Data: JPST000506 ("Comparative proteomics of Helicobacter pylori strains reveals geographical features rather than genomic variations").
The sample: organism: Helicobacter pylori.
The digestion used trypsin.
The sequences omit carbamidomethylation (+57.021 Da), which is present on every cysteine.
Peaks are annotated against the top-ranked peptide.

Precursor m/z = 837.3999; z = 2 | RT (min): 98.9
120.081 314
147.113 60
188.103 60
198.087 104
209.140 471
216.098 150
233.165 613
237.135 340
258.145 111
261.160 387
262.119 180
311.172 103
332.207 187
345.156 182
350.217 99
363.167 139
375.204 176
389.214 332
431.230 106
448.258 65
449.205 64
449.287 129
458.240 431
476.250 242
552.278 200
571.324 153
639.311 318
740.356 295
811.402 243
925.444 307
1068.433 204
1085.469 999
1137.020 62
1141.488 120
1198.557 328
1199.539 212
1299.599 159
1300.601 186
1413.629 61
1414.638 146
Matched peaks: 120.081 -> Imm-F, 147.113 -> y(1), 188.103 -> NT-28 internal, 198.087 -> NT-18 internal, 216.098 -> NT internal, 233.165 -> a(2), 258.145 -> y(2)-17, 261.160 -> b(2), 262.119 -> FN internal, 345.156 -> FNT-18 internal, 363.167 -> FNT internal, 375.204 -> b(3), 389.214 -> y(3), 448.258 -> a(4), 458.240 -> b(4)-18, 476.250 -> b(4), 552.278 -> y(4), 571.324 -> b(5)-18, 639.311 -> y(5), 740.356 -> y(6), 811.402 -> y(7), 925.444 -> y(8), 1068.433 -> y(9)-17, 1085.469 -> y(9), 1198.557 -> y(10), 1299.599 -> y(11), 1300.601 -> y(11) M+1, 1413.629 -> y(12)
Rank 1: IFNTICNATSYNQK
ID confidence: near certain
Precursor error: -1.6 ppm | Share of listed intensity explained: 77% | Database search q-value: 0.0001 | From protein: 4-hydroxy-3-methylbut-2-enyl diphosphate reductase (ispH, P65185) | Residues: 181-194